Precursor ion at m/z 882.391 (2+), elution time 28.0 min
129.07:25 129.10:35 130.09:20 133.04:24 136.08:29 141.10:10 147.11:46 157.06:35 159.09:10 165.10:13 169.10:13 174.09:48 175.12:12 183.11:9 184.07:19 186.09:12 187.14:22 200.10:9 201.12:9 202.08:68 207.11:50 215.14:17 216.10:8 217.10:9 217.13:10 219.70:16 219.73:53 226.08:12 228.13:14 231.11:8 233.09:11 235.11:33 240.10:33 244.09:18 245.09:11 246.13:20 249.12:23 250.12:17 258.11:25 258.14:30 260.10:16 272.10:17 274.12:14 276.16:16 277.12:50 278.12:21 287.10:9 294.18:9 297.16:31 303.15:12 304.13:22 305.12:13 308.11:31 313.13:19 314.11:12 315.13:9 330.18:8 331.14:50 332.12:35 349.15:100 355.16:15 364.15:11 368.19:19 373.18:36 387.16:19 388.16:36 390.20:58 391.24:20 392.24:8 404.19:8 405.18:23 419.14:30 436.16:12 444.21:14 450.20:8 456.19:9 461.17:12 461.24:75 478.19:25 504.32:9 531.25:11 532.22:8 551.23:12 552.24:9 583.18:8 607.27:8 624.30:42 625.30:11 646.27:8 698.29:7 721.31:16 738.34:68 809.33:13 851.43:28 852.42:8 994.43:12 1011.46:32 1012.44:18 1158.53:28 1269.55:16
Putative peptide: NSFEQFC[Carbamidomethyl]INYANEK
Certainty: secure, 99%
Modifications: carbamidomethylation on C7 | Elemental formula: C77H110N20O26S | Calculated mass: 1762.7621 Da | Explained intensity: 69% | Bonds covered: 12 of 13 | Stretches of unproven order: N1-S2
Annotation: y1-H2O (129.10), y1-NH3 (130.09), C(cam) immonium (133.04), Y immonium (136.08), y1 (147.11), a2 (174.09), b2-H2O (184.07), AN internal (186.09), b2 (202.08), SF-CO internal (207.11), NE-CO internal (216.10), SF-H2O internal (217.10), NE-H2O internal (226.08), IN internal (228.13), SF internal (235.11), EQ-H2O internal (240.10), NE internal (244.09), C[Carbamidomethyl]I-CO internal (246.13), FE-CO internal (249.12), NY-CO internal (250.12), EQ internal (258.11), y2-H2O (258.14), C[Carbamidomethyl]I internal (274.12), y2 (276.16), FE internal (277.12), NY internal (278.12), FC[Carbamidomethyl] internal (308.11), ANE internal (315.13), b3-H2O (331.14), b3-NH3 (332.12), b3 (349.15), SFE internal (364.15), y3-NH3 (373.18), FEQ-H2O internal (387.16), C[Carbamidomethyl]IN internal (388.16), y3 (390.20), FEQ internal (405.18), QFC[Carbamidomethyl] internal (436.16), y4-NH3 (444.21), a4 (450.20), b4-NH3 (461.17), y4 (461.24), b4 (478.19), FEQF internal (552.24), y5-NH3 (607.27), y5 (624.30), y6-NH3 (721.31), y6 (738.34), y7 (851.43), y8-NH3 (994.43), y8 (1011.46), y9 (1158.53), y10-NH3 (1269.55)

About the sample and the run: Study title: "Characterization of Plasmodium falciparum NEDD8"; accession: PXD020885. Derived from Saccharomyces cerevisiae. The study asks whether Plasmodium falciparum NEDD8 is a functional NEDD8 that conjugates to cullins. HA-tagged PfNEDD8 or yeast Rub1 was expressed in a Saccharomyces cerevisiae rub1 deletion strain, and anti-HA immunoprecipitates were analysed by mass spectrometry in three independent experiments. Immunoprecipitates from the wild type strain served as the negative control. Sample details: strain: BY4741; material: anti-HA immunoprecipitate of cell lysate; genotype: rub1 deletion expressing HA-tagged P. falciparum NEDD8; treatment: anti-HA immunoprecipitation; medium: YPD; extract: in-gel tryptic digest. Enzymatic digestion was performed using trypsin. Run on Q Exactive HF, fragmented with HCD.